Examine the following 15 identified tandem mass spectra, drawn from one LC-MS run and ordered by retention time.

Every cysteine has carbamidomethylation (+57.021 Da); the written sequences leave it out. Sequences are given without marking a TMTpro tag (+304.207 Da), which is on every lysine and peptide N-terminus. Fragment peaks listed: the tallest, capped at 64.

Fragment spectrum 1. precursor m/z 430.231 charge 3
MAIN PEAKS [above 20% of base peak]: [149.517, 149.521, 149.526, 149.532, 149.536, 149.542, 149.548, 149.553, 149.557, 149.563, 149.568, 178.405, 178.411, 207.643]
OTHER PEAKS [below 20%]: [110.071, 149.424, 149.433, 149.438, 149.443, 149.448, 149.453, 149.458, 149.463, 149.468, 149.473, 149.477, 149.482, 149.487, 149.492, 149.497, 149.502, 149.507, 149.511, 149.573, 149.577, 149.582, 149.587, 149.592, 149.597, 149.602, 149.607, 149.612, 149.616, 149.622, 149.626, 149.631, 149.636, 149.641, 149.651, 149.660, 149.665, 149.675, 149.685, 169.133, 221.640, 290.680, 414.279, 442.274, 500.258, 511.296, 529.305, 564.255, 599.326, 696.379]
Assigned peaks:
ion	m/z
y4+	564.26
b1+	442.27
b1++	221.64
b2+	529.31
y4-CH4SO+	500.26
y5-CH4SO+	599.33
y6-CH4SO+	696.38
b2-H2O+	511.30
a1+	414.28
imm H	110.07
First choice: HSPVQM[+15.9949]NR
Match confidence: 0.90
PTMs: oxidation on M6
Backbone bonds with an ion: 3 of 7
Protein: F-BAR domain only protein 2 (FCHO2, Q0JRZ9)
Neutral mass: 1287.671 Da
Stretches of unproven order: P3-V4, Q5-R8

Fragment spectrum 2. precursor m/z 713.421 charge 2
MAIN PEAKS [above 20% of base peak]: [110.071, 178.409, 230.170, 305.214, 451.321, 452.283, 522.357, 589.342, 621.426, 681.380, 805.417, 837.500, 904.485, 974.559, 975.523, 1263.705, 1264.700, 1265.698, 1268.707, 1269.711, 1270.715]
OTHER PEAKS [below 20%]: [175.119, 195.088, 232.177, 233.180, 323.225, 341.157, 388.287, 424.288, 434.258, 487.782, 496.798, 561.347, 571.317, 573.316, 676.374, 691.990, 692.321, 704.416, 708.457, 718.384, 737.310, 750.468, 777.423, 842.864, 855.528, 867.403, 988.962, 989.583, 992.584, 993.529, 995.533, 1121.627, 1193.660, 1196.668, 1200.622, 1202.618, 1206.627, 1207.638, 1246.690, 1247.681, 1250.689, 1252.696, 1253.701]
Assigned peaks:
ion	m/z
y1+	451.32
y2+	522.36
y3+	621.43
y4+	750.47
y5+	837.50
y6+	974.56
y6++	487.78
b1+	452.28
b2+	589.34
b3+	676.37
b4+	805.42
b5+	904.49
b6+	975.52
a1+	424.29
a2+	561.35
a4+	777.42
p-H2O++	704.42
imm H	110.07
cleaved tag	305.21
First choice: FHSEVAK
Match confidence: 0.99
PTMs: only the fixed ones
Backbone bonds with an ion: 6 of 6
Protein: ADP-ribosylation factor-binding protein GGA2 (GGA2, Q9UJY4)
Neutral mass: 1424.827 Da
Stretches of unproven order: none

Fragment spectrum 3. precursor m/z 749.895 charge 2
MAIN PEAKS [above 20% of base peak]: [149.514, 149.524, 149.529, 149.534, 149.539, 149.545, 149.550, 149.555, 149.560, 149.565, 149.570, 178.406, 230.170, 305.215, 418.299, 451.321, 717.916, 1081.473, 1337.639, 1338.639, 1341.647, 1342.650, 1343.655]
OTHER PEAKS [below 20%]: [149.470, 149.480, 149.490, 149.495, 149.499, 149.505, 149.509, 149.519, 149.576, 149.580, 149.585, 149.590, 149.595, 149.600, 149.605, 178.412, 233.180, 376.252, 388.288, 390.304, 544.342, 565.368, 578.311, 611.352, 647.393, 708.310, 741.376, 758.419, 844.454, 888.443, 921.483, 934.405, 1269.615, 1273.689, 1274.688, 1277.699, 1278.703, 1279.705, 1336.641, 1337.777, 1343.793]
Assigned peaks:
ion	m/z
y1+	451.32
y2+	611.35
y3+	758.42
y4+	921.48
b1+	376.25
b3+	578.31
b4+	741.38
b5+	888.44
cleaved tag	305.22
First choice: ASDYFCK
Match confidence: 0.90
PTMs: only the fixed ones
Backbone bonds with an ion: 5 of 6
Protein: Protein jagged-1 (JAG1, P78504)
Neutral mass: 1497.775 Da
Stretches of unproven order: S2-D3

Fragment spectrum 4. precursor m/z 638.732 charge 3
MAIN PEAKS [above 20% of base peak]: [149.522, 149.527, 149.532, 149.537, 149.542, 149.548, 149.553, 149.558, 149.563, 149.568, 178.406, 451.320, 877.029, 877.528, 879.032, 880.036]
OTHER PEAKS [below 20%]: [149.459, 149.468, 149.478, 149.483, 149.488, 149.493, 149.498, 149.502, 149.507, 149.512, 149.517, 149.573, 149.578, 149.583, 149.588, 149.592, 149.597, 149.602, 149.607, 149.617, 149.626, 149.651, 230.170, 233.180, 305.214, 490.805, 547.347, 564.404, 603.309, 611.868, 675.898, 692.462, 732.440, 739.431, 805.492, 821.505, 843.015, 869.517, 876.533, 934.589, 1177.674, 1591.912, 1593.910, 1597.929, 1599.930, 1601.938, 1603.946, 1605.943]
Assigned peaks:
ion	m/z
y1+	451.32
y2+	564.40
y3+	692.46
y4+	821.51
y5+	934.59
y7+	1177.67
b3++	490.81
b4++	547.35
b5++	611.87
b6++	675.90
b7++	732.44
cleaved tag	305.21
First choice: KNELEQLK
Match confidence: 0.90
PTMs: only the fixed ones
Backbone bonds with an ion: 6 of 7
Protein: Centromere protein F (CENPF, P49454)
Neutral mass: 1913.174 Da
Stretches of unproven order: N2-E3

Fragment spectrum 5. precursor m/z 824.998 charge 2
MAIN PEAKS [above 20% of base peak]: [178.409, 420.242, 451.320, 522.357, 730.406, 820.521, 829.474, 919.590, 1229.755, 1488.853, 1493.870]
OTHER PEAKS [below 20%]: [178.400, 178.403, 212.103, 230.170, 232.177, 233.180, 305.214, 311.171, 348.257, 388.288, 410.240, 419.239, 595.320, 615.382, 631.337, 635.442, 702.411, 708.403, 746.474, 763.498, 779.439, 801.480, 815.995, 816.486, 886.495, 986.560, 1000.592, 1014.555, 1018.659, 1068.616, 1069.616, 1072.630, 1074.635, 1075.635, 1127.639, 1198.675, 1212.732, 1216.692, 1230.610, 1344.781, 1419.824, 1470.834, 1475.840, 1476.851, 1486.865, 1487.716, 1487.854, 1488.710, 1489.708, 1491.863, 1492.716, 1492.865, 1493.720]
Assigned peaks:
ion	m/z
y1+	451.32
y2+	522.36
y3+	635.44
y4+	763.50
y5+	820.52
y6+	919.59
y7+	1018.66
y9+	1229.76
y9++	615.38
b1+	420.24
b3+	631.34
b4+	730.41
b5+	829.47
b6+	886.50
b7+	1014.56
b8+	1127.64
b9+	1198.68
y4-NH3+	746.47
y9-NH3+	1212.73
a4+	702.41
a5+	801.48
a7+	986.56
p-H2O++	816.00
p-NH3++	816.49
int PN	212.10
int PNV	311.17
int PNVV	410.24
int PNVVGQ	595.32
cleaved tag	305.21
First choice: DPNVVGQLAK
Match confidence: 0.99
PTMs: only the fixed ones
Backbone bonds with an ion: 8 of 9
Protein: Succinate--CoA ligase [GDP-forming] subunit beta, mitochondrial (SUCLG2, Q96I99)
Neutral mass: 1647.981 Da
Stretches of unproven order: P2-N3

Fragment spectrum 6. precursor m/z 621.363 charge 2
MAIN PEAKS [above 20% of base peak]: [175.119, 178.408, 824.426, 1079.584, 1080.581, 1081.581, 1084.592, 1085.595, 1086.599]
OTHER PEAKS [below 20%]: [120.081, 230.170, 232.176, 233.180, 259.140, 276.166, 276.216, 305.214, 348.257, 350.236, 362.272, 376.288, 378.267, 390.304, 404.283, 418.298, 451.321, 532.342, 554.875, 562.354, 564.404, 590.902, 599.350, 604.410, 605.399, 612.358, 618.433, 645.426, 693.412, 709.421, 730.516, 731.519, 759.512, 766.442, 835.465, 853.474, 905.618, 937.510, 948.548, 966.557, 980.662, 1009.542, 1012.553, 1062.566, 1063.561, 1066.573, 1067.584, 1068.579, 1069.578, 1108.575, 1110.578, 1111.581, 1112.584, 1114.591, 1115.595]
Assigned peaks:
ion	m/z
y1+	175.12
y2+	276.17
y8+	824.43
b1+	418.30
b3+	562.35
b4+	709.42
b5+	766.44
b6+	853.47
b7+	966.56
y2-NH3+	259.14
b6-H2O+	835.47
b7-H2O+	948.55
a1+	390.30
p-H2O++	612.36
imm F	120.08
cleaved tag	305.21
First choice: LGSFGSITR
Match confidence: 0.90
PTMs: only the fixed ones
Backbone bonds with an ion: 7 of 8
Protein: Filamin-C (FLNC, Q14315)
Neutral mass: 1240.711 Da
Stretches of unproven order: G2-S3

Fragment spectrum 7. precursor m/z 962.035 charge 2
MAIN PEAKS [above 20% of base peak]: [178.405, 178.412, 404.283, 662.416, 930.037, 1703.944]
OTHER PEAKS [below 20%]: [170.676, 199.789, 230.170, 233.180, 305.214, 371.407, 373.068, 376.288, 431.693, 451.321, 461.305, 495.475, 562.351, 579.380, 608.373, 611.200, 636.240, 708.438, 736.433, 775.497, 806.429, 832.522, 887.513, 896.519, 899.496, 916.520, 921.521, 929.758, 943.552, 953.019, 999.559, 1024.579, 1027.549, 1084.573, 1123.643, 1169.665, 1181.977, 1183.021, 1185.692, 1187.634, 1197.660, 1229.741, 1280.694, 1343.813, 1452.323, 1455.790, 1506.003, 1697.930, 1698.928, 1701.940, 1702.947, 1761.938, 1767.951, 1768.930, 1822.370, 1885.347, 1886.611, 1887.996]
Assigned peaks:
ion	m/z
y1+	451.32
y2+	579.38
y5+	896.52
y6+	1024.58
y7+	1187.63
b1+	404.28
b2+	461.31
b3+	608.37
b4+	736.43
b5+	899.50
b6+	1027.55
b7+	1084.57
b8+	1197.66
y2-NH3+	562.35
y3-CH4SO+	662.42
y4-CH4SO+	775.50
y5-CH4SO+	832.52
y7-CH4SO+	1123.64
y10-CH4SO+	1455.79
b9-CH4SO+	1280.69
a1+	376.29
a4+	708.44
a6+	999.56
a8+	1169.67
p-CH4SO++	930.04
cleaved tag	305.21
First choice: VGFQYQGIM[+15.9949]QK
Match confidence: 0.99
PTMs: oxidation on M9
Backbone bonds with an ion: 10 of 10
Protein: YLP motif-containing protein 1 (YLPM1, P49750)
Neutral mass: 1922.055 Da
Stretches of unproven order: none

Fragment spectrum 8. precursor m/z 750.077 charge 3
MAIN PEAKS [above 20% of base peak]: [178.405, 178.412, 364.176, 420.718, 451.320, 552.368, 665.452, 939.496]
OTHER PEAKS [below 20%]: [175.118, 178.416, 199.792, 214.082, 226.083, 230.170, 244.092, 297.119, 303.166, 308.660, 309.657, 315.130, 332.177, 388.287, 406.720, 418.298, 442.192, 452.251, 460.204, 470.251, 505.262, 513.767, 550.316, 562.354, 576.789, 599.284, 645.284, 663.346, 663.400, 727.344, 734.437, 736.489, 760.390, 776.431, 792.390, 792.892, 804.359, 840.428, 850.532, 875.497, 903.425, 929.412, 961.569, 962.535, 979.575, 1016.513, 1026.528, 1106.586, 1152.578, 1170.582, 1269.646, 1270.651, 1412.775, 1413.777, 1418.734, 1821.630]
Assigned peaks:
ion	m/z
y1+	451.32
y2+	552.37
y3+	665.45
y4+	736.49
y5+	850.53
y6+	979.58
b1+	452.25
b2+	599.28
b3+	727.34
b4+	840.43
b5+	939.50
b6+	1026.53
b8+	1170.58
b9+	1269.65
y6-H2O+	961.57
b3-CH4SO+	663.35
b4-CH4SO+	776.43
b5-CH4SO+	875.50
b6-CH4SO+	962.54
b8-CH4SO+	1106.59
b8-H2O+	1152.58
int ENA-H2O	297.12
int ENA	315.13
b9+ M+1	1270.65
First choice: M[+15.9949]M[+15.9949]QLVSSGVENALTK
Match confidence: 0.99
PTMs: oxidation on M1 and oxidation on M2
Backbone bonds with an ion: 13 of 14
Protein: Perilipin-2 (PLIN2, Q99541)
Neutral mass: 2247.209 Da
Stretches of unproven order: S7-G8

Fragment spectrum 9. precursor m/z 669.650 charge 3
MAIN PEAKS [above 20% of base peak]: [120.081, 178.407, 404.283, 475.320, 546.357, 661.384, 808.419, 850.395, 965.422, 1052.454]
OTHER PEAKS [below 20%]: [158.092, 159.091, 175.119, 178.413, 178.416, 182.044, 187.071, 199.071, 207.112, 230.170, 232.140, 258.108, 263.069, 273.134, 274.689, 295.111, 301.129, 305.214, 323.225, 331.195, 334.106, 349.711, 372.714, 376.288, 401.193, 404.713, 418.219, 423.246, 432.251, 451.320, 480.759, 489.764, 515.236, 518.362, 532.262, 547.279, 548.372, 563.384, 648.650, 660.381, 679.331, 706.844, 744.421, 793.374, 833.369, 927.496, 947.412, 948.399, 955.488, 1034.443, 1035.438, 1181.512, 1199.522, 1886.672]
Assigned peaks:
ion	m/z
y1+	175.12
y2+	232.14
y3+	418.22
y4+	532.26
y5+	679.33
y6+	793.37
y7+	850.40
y8+	965.42
y9+	1052.45
y10+	1199.52
b1+	404.28
b2+	475.32
b3+	546.36
b4+	661.38
b5+	808.42
b6+	955.49
y1-NH3+	158.09
y3-NH3+	401.19
y4-NH3+	515.24
y7-NH3+	833.37
y8-H2O+	947.41
y8-NH3+	948.40
y9-H2O+	1034.44
y10-H2O+	1181.51
b5-CH4SO+	744.42
a1+	376.29
a3+	518.36
a6+	927.50
int AD	187.07
int AAD	258.11
int DM[+15.9949]	263.07
int NW-CO	273.13
int M[+15.9949]F	295.11
int NW	301.13
int ADM[+15.9949]	334.11
imm F	120.08
imm W	159.09
cleaved tag	305.21
y9-H2O+ M+1	1035.44
First choice: VAADM[+15.9949]FSDGNFNWGR
Match confidence: 0.99
PTMs: oxidation on M5
Backbone bonds with an ion: 14 of 14
Protein: Apoptosis regulator BAX (BAX, Q07812)
Neutral mass: 2005.928 Da
Stretches of unproven order: none

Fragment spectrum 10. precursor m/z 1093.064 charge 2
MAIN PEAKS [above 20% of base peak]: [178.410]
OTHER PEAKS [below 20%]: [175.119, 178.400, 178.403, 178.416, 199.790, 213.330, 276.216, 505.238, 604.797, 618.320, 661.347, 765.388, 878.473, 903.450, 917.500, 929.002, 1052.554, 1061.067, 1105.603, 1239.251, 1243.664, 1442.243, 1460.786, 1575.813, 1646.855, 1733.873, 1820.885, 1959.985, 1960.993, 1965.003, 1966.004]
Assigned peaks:
ion	m/z
y1+	175.12
y4+	505.24
y5+	618.32
y6+	765.39
y7+	878.47
y9+	1105.60
y12+	1460.79
y13+	1575.81
y14+	1646.86
y15+	1733.87
b4-CH4SO+	661.35
b6-CH4SO+	903.45
b9-CH4SO+	1243.66
p-CH4SO++	1061.07
First choice: M[+15.9949]SADNQLQVIFITNDR
Match confidence: 0.90
PTMs: oxidation on M1
Backbone bonds with an ion: 10 of 15
Protein: Exosome complex exonuclease RRP44 (DIS3, Q9Y2L1)
Neutral mass: 2184.113 Da
Stretches of unproven order: N5-L7, Q8-V9, T13-D15

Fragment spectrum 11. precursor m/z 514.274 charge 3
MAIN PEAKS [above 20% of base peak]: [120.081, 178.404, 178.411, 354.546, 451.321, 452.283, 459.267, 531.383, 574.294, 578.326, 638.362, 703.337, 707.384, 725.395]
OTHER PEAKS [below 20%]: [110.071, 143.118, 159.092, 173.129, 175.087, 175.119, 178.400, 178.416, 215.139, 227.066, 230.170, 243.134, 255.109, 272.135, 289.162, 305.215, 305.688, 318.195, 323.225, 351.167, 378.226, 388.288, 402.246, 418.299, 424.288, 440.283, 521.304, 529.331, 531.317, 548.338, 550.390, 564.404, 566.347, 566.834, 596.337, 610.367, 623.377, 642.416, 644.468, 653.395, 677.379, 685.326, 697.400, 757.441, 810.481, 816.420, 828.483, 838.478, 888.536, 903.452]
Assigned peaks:
ion	m/z
y1+	175.12
y2+	289.16
y3+	402.25
y4+	459.27
y5+	574.29
y6+	703.34
y7+	816.42
y8+	903.45
b1+	452.28
b2+	638.36
b3+	725.40
b4+	838.48
y2-NH3+	272.14
y6-H2O+	685.33
b3-H2O+	707.38
a1+	424.29
a2+	610.37
a3+	697.40
a4+	810.48
int LE-CO	215.14
int LE	243.13
imm F	120.08
imm W	159.09
cleaved tag	305.22
First choice: FWSLEDGLNR
Match confidence: 0.99
PTMs: only the fixed ones
Backbone bonds with an ion: 9 of 9
Protein: Tudor-interacting repair regulator protein (NUDT16L1, Q9BRJ7)
Neutral mass: 1539.800 Da
Stretches of unproven order: none

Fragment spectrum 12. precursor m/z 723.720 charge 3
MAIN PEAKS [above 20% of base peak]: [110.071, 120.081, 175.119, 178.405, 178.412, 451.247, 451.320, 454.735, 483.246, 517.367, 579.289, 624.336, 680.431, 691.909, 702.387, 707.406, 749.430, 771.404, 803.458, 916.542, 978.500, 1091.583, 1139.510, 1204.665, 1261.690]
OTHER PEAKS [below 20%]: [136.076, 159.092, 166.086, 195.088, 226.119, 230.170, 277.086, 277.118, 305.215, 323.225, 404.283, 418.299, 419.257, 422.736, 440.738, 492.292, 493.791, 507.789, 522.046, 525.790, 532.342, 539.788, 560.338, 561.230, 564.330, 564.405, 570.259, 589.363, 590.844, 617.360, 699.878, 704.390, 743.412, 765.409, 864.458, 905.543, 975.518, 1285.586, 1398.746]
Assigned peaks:
ion	m/z
y1+	175.12
y4+	492.29
y7+	749.43
y8+	864.46
y9+	978.50
y10+	1091.58
y11+	1204.67
y12+	1261.69
y13+	1398.75
y13++	699.88
b3+	624.34
b4+	771.40
b5++	454.74
b6++	483.25
b7++	539.79
b3-CH4SO+	560.34
b4-CH4SO+	707.41
a4+	743.41
p-CH4SO+++	702.39
imm H	110.07
imm F	120.08
cleaved tag	305.22
First choice: TM[+15.9949]AFHGLLNDGTVGIFR
Match confidence: 0.99
PTMs: oxidation on M2
Backbone bonds with an ion: 10 of 16
Protein: Protein zyg-11 homolog B (ZYG11B, Q9C0D3)
Neutral mass: 2168.138 Da
Stretches of unproven order: T1-A3, G11-V13, G14-F16

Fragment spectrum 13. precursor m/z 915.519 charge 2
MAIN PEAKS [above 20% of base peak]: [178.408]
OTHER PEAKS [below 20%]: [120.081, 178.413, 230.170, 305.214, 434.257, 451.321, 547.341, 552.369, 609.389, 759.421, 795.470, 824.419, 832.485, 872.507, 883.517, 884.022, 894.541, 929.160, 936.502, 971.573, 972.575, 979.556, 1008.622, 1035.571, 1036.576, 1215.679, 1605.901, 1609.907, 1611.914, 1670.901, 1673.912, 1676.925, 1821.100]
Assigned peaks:
ion	m/z
y1+	451.32
y2+	552.37
y3+	609.39
y4+	795.47
y5+	894.54
b1+	434.26
b2+	547.34
b5+	936.50
b6+	1035.57
b4-CH4SO+	759.42
b5-CH4SO+	872.51
b6-CH4SO+	971.57
p-CH4SO++	883.52
cleaved tag	305.21
b6-CH4SO+ M+1	972.58
First choice: ELM[+15.9949]ELVWGTK
Match confidence: 0.90
PTMs: oxidation on M3
Backbone bonds with an ion: 7 of 9
Protein: Ubiquitin carboxyl-terminal hydrolase MINDY-3 (MINDY3, Q9H8M7)
Neutral mass: 1829.023 Da
Stretches of unproven order: M3-L5

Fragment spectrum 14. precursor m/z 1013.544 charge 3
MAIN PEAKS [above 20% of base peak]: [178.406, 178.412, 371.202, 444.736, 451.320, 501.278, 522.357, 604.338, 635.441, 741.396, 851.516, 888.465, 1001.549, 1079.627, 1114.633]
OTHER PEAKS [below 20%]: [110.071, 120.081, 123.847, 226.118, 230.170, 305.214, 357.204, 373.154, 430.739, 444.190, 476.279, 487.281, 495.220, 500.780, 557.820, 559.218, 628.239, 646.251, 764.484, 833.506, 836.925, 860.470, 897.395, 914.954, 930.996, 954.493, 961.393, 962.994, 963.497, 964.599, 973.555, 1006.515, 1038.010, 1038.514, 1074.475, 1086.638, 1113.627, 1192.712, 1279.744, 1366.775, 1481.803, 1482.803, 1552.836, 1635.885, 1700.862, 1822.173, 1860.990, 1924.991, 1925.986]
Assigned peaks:
ion	m/z
y1+	451.32
y2+	522.36
y3+	635.44
y4+	764.48
y5+	851.52
y6+	964.60
y7+	1079.63
y8+	1192.71
y9+	1279.74
y10+	1366.78
y11+	1481.80
y12+	1552.84
y15+	1924.99
y15++	962.99
b2+	476.28
b3+	604.34
b4+	741.40
b4++	371.20
b5+	888.47
b5++	444.74
b6+	1001.55
b6++	501.28
b7+	1114.63
b7++	557.82
b12++	836.93
b16++	1038.01
y5-H2O+	833.51
y13-CH4SO+	1635.89
y15-CH4SO+	1860.99
y15-CH4SO++	931.00
b14-H2O++	914.95
a5+	860.47
a6+	973.56
a7+	1086.64
int PQ	226.12
int PQM[+15.9949]	373.15
int PQM[+15.9949]A	444.19
int PQM[+15.9949]AD	559.22
int PQM[+15.9949]ADS	646.25
imm H	110.07
imm F	120.08
cleaved tag	305.21
y15++ M+1	963.50
b16++ M+1	1038.51
y11+ M+1	1482.80
y15+ M+1	1925.99
First choice: NGQHFIIPQM[+15.9949]ADSSLDLSELAK
Match confidence: 0.99
PTMs: oxidation on M10
Backbone bonds with an ion: 18 of 21
Protein: ARF GTPase-activating protein GIT2 (GIT2, Q14161)
Neutral mass: 3037.610 Da
Stretches of unproven order: N1-G2, P8-M10

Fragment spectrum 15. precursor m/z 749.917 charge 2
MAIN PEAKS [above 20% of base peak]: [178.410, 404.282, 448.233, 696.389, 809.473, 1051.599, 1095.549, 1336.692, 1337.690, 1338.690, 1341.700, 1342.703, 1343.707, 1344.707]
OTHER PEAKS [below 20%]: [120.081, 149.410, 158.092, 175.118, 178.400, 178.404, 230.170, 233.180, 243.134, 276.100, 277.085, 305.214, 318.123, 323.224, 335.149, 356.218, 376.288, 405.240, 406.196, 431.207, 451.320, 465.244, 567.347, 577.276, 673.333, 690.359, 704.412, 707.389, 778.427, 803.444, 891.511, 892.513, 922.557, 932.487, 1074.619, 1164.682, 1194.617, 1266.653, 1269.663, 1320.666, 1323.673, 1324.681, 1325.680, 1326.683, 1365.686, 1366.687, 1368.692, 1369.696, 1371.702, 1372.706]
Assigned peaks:
ion	m/z
y1+	175.12
y2+	335.15
y3+	448.23
y4+	577.28
y5+	690.36
y6+	803.44
y7+	932.49
y8+	1095.55
b1+	404.28
b2+	567.35
b3+	696.39
b4+	809.47
b5+	922.56
b6+	1051.60
b7+	1164.68
y1-NH3+	158.09
y2-NH3+	318.12
y3-NH3+	431.21
y5-NH3+	673.33
a1+	376.29
int EIL	356.22
int YEI	406.20
cleaved tag	305.21
First choice: VYEILELCR
Match confidence: 0.99
PTMs: only the fixed ones
Backbone bonds with an ion: 8 of 8
Protein: Ubiquitin-protein ligase E3A (UBE3A, Q05086)
Neutral mass: 1497.819 Da
Stretches of unproven order: none

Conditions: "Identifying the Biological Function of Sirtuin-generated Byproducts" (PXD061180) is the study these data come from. The sample was sourced from Homo sapiens. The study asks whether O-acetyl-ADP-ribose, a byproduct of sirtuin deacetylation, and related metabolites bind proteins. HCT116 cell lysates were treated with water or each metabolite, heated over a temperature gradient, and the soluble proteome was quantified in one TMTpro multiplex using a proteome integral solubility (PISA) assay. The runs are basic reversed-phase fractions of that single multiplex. The sample: strain: HCT116; material: cell lysate; extract: soluble fraction after 48-58 °C heat gradient; multiplexed treatments: water control, O-acetyl-ADP-ribose, ADP-ribose, nicotinamide, NAD, AMP (1 mM each). Enzyme used for proteolysis: trypsin. The measurements used Orbitrap Fusion Lumos as the mass spectrometer and HCD for fragmentation.